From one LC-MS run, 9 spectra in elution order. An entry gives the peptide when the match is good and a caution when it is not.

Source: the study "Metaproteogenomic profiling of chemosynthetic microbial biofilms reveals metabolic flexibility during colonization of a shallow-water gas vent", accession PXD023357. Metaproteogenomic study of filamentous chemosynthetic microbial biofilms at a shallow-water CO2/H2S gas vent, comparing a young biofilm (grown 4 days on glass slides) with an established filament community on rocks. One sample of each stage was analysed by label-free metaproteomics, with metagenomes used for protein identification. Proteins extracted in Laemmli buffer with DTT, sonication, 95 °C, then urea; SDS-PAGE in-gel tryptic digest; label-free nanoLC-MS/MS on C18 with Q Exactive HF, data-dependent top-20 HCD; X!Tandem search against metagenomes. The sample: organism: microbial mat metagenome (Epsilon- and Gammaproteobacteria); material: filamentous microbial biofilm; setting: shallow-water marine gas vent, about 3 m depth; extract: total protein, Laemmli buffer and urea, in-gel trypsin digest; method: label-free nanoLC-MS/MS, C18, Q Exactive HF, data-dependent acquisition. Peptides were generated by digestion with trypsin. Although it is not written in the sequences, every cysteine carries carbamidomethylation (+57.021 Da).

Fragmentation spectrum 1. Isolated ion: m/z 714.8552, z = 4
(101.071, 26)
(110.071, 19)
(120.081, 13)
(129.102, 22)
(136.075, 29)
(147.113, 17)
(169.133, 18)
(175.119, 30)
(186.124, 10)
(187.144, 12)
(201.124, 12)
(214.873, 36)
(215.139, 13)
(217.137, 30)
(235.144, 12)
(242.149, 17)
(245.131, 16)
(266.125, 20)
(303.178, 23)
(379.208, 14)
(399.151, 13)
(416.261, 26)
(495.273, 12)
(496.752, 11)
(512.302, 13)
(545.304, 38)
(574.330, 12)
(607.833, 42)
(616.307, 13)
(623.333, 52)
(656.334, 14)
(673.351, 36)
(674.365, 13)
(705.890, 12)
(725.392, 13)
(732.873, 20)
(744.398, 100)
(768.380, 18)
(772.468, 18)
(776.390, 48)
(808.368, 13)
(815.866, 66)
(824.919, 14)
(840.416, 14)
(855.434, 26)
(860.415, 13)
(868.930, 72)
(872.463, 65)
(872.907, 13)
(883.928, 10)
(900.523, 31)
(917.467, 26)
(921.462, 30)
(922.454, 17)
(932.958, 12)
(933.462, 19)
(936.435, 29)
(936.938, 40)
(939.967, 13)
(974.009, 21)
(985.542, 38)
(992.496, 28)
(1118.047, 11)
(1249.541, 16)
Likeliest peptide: IMIHQPSGGAQGQSTDIQIQAQEIQR plus a sodium ion in place of a proton (+21.982 Da), site not determined
Estimated probability: 90%
Annotated peaks: y1 +R 175.119; y2 +Q 303.178; y3 +I 416.261; y4 +E 545.304; y6 +AQ 744.398; y7 +Q 872.463; y8 +I 985.542; y12(2+) 732.873; y13(2+) +S 776.390; y14(2+) +Q 840.416; y15(2+) +G 868.930; y16(2+) +Q 932.958; b2 +IM 245.131; b4 +IH 495.273; b5 +Q 623.333; b9 921.462; b10 +A 992.496; b10(2+) 496.752; b16(2+) 815.866; b18(2+) +IQ 936.435; y5-17 656.334; y7-17 855.434; y15-17(2+) 860.415; a2 217.137; internal-IQ 242.149; internal-HQ 266.125; internal-IHQ 379.208; imm. Q 101.071; imm. H 110.071; y16(2+)+i 933.462; b18(2+)+i 936.938

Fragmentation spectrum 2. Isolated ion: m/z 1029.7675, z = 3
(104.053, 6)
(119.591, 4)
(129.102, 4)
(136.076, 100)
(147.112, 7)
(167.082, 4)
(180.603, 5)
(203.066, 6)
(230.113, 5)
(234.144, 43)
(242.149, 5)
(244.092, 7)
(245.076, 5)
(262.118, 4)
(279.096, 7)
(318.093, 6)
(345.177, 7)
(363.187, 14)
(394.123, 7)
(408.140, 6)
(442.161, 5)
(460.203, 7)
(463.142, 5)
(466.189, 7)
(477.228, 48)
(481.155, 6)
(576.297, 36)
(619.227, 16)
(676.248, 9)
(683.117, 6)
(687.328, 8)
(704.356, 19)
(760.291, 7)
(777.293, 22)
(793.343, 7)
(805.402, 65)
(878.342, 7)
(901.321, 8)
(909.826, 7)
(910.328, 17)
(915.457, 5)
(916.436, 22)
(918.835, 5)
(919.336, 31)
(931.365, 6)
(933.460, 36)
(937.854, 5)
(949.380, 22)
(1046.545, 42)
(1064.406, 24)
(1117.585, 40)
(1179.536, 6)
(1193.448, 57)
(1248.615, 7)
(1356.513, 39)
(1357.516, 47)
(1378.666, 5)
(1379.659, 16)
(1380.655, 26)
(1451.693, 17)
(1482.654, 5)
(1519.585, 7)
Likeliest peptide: HGTCYGTSADEYYDDSM[Oxidation]ALQTQVNESK isolated at M+1
Estimated probability: 90%
Annotated peaks: y1 +K 147.112; y2 +S 234.144; y3 +E 363.187; y4 +N 477.228; y5 +V 576.297; y6 +Q 704.356; y7 +T 805.402; y8 +Q 933.460; y9 +L 1046.545; y10 +A 1117.585; b5 619.227; b6 +G 676.248; b7 +T 777.293; y1-18 129.102; y3-18 345.177; y4-17 460.203; y4-18(2+) 230.113; y6-17 687.328; y8-18 915.457; y8-17 916.436; internal-DS 203.066; internal-LQ 242.149; internal-NE 244.092; internal-DE 245.076; internal-YD 279.096; internal-DDS 318.093; internal-YDD 394.123; internal-DEY 408.140; internal-YYD 442.161; internal-YDDS 481.155; imm. M 104.053; imm. Y 136.076

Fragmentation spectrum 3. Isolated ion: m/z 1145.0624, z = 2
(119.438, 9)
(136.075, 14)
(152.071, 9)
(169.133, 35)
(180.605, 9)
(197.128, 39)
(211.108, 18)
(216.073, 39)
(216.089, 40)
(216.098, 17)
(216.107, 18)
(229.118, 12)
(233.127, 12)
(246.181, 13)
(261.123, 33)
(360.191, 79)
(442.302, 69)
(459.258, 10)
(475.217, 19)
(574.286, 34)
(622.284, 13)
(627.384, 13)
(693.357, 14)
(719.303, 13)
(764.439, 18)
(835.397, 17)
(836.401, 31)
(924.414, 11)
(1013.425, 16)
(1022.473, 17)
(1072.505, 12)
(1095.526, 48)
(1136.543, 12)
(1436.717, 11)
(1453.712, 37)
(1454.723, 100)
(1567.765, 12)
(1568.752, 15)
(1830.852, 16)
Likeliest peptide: VPYVDFNPYEYHHGQPVVK isolated at M+1
Estimated probability: 98%
Annotated peaks: y2 +VK 246.181; y4 +PV 442.302; y6 +GQ 627.384; y7 +H 764.439; y12 1453.712; y13 +N 1567.765; b2 +VP 197.128; b3 +Y 360.191; b4 +V 459.258; b5 +D 574.286; b7 +FN 835.397; a2 169.133; internal-PY-28 233.127; internal-PY 261.123; internal-PYVD 475.217; internal-PYVDF 622.284; imm. Y 136.075; b7+i 836.401; y12+i 1454.723

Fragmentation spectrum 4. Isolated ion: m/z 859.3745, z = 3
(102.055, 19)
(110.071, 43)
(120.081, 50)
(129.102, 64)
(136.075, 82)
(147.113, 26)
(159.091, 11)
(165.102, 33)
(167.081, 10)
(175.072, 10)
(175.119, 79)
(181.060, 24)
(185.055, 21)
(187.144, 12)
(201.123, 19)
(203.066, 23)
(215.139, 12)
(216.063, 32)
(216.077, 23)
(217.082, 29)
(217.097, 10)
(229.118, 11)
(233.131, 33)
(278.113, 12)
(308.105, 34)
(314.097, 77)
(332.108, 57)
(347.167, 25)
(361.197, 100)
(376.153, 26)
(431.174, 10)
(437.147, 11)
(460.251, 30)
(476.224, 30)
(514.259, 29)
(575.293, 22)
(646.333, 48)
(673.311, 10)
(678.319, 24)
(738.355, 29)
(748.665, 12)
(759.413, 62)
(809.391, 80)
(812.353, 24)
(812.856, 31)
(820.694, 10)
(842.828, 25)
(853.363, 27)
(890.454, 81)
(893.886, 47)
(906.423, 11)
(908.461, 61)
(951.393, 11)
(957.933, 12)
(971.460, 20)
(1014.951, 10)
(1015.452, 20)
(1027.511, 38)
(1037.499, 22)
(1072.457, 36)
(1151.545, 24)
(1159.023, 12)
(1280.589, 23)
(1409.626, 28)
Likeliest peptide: DSEVDNKYYDCSAHMLWIGDR isolated at M+2
Estimated probability: 99%
Annotated peaks: y1 +R 175.119; y3 +GD 347.167; y4 +I 460.251; y5 +W 646.333; y6 +L 759.413; y7 +M 890.454; y8 +H 1027.511; y8(2+) 514.259; y11(2+) +CSA 673.311; y13(2+) +YD 812.353; y14(2+) +Y 893.886; y15(2+) +K 957.933; y16(2+) +N 1014.951; b2 +DS 203.066; b3 +E 332.108; b4 +V 431.174; b14(2+) 842.828; b2-18 185.055; b3-18 314.097; a2 175.072; internal-EV-28 201.123; internal-SE 217.082; internal-EV 229.118; imm. E 102.055; imm. H 110.071; imm. Y 136.075; imm. W 159.091; y13(2+)+i 812.856; y16(2+)+i 1015.452

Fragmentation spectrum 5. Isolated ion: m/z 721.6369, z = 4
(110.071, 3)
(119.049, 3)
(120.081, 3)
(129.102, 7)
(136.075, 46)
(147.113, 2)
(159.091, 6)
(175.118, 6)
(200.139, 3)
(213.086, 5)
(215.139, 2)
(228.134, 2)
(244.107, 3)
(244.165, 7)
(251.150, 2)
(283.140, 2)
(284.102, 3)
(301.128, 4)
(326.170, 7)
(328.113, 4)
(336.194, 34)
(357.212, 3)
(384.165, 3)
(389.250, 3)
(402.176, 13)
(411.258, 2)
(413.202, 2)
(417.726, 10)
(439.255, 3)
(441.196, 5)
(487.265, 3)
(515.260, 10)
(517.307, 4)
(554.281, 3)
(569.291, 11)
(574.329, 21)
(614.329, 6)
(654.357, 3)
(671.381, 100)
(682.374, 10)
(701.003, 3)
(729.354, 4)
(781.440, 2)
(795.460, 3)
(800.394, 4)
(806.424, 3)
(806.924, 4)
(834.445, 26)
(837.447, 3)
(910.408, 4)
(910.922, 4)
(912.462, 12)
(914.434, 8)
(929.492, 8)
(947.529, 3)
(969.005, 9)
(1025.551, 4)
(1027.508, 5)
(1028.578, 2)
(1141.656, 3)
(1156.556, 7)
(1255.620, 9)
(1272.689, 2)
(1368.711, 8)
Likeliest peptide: not identified

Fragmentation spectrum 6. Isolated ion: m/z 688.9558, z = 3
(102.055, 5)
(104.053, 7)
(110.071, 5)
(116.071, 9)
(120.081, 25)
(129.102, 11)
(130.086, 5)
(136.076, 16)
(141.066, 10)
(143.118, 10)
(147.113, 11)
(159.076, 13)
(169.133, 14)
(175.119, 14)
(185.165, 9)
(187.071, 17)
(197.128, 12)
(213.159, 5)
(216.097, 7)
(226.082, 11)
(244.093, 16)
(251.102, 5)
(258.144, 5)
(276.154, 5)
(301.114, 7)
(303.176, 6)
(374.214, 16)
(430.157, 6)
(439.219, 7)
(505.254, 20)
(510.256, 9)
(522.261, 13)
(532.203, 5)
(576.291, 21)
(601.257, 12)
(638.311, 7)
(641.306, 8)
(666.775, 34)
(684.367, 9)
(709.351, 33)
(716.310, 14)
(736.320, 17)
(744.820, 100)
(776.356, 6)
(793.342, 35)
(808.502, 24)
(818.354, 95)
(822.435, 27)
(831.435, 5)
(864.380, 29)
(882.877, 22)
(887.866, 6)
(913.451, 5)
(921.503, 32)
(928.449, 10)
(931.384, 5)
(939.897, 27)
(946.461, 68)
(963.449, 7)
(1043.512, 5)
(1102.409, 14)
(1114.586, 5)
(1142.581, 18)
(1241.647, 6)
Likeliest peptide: GENEFGVMSEVAGCAMAGAR, carrying a sodium ion in place of a proton (+21.982 Da) at an undetermined site
Estimated probability: 90%
Annotated peaks: y1 +R 175.119; y3 +GA 303.176; y4 +A 374.214; y5 +M 505.254; y6 +A 576.291; y7 +C 736.320; y8 +G 793.342; y9 +A 864.380; y10 +V 963.449; y12(2+) +SE[Cation:Na] 601.257; y13(2+) +M 666.775; y14(2+) +V 716.310; y15(2+) +G 744.820; y16(2+) +F 818.354; y17(2+) +E 882.877; y18(2+) +N 939.897; b2 +GE 187.071; b3 +N 301.114; b4 +E 430.157; b10 1102.409; y18-17(2+) 931.384; a2 159.076; internal-EN-28 216.097; internal-EN-18 226.082; internal-EN 244.093; internal-E[Cation:Na]V 251.102; imm. E 102.055; imm. M 104.053; imm. F 120.081

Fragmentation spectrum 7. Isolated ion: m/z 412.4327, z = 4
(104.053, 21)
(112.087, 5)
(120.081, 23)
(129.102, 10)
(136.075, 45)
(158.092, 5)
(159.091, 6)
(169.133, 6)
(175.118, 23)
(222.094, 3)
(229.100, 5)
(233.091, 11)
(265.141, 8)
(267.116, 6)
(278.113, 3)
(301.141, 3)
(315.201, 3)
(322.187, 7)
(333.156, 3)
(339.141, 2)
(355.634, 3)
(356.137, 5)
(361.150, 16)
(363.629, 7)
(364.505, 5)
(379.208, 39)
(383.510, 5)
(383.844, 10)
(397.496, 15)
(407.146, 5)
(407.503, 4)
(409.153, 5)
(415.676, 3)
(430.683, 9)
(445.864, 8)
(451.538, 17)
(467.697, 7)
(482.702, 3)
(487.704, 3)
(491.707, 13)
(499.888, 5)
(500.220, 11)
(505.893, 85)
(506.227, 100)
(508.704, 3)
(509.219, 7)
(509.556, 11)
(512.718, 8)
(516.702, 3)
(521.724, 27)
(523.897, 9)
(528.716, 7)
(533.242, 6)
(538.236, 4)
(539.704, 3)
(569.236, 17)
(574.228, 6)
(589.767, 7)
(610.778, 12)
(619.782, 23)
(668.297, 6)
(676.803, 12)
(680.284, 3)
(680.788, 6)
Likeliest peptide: MYNPVWINPDGFR, carrying a calcium ion in place of two protons (+37.947 Da) at an undetermined site
Estimated probability: 90%
Annotated peaks: y1 +R 175.118; y2 +F 322.187; y3 +G 379.208; y8(2+) 521.724; y10(2+) +PV 619.782; y11(2+) +N 676.803; b3 +MYN 409.153; y1-17 158.092; y6-17(2+) 363.629; y8-18(2+) 512.718; y10-18(2+) 610.778; y11-17(2+) 668.297; a2 267.116; imm. M 104.053; imm. R-17 112.087; imm. F 120.081; imm. Y 136.075; imm. W 159.091

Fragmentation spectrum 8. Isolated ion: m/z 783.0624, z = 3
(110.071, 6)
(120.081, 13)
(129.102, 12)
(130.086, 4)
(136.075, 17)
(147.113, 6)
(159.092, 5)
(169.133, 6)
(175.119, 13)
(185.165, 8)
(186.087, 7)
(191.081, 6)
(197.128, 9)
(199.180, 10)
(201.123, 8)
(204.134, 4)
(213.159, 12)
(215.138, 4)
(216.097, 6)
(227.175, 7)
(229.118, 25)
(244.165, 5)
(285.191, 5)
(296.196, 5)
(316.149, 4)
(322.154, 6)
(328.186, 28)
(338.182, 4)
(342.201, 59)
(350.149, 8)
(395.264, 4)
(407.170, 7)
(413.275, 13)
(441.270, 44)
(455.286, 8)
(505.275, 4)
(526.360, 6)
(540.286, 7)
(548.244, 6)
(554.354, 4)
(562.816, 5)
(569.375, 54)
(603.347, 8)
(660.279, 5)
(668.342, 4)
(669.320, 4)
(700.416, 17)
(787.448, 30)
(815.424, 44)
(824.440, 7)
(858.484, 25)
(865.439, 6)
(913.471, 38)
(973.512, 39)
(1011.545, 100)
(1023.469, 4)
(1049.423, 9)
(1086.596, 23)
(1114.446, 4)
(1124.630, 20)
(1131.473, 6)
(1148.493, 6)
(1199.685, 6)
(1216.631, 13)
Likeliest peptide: no peptide assigned

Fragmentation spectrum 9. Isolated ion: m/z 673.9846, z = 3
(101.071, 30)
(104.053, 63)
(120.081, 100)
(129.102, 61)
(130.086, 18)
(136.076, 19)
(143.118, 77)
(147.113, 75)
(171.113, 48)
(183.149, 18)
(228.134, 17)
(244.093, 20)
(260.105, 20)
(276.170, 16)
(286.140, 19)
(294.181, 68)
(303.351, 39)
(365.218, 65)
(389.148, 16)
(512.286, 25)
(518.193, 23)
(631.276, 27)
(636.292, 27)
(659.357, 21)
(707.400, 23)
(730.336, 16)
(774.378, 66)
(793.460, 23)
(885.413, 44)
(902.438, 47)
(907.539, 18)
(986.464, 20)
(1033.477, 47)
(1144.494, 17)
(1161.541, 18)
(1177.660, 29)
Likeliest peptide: AGMEELVQQMQDFFAFK isolated at M+1
Estimated probability: 99%
Annotated peaks: y1 +K 147.113; y2 +F 294.181; y3 +A 365.218; y4 +F 512.286; y5 +F 659.357; y6 +D 774.378; y7 +Q 902.438; y8 +M 1033.477; y9 +Q 1161.541; b3 +AGM 260.105; b4 +E 389.148; b5 +E 518.193; b6 +L 631.276; b7 +V 730.336; b9 +QQ 986.464; y1-18 129.102; y1-17 130.086; y2-18 276.170; y7-17 885.413; y10-18(2+) 636.292; a2 101.071; internal-VQ 228.134; internal-QD 244.093; imm. M 104.053; imm. F 120.081